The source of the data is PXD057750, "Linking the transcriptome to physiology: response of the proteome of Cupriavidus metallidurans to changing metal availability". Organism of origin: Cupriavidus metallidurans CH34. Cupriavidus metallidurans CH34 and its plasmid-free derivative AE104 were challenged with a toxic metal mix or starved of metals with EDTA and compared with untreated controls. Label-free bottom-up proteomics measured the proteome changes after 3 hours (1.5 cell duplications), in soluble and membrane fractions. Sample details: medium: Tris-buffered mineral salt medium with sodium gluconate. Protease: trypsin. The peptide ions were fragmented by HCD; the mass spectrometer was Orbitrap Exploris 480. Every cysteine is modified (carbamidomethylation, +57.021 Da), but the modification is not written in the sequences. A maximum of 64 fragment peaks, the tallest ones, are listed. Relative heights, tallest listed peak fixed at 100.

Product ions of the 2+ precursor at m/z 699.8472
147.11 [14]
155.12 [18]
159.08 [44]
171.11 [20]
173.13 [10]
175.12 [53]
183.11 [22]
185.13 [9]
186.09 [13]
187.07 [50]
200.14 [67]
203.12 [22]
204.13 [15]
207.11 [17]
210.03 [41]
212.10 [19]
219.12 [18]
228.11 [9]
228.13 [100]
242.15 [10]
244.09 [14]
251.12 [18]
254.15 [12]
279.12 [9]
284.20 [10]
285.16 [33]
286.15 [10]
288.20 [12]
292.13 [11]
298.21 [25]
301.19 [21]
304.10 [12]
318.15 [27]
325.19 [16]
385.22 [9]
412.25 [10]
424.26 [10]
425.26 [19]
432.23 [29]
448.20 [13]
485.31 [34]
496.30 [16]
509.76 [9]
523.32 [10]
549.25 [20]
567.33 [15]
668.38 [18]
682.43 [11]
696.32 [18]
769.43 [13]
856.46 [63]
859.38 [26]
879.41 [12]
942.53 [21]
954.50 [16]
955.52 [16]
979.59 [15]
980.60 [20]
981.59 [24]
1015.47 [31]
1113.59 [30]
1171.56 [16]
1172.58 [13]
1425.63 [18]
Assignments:
m/z 147.11: y1
m/z 200.14: a2
m/z 204.13: y2
m/z 228.13: b2
m/z 285.16: b3
m/z 448.20: y4
m/z 549.25: y5
m/z 696.32: y6
m/z 859.38: y7
m/z 1015.47: y9
m/z 1171.56: y11
Sequence: NLGVGVYFTDEGK (almost certain)
Mods: none
Formula: C63H95N15O21
Calculated monoisotopic mass: 1397.6827 Da
Precursor mass error: -2.0 ppm
Matched intensity: 26%
Bonds covered: 9 of 12
Protein's organism: Cupriavidus metallidurans
Peptide ends: one end was not made by the enzyme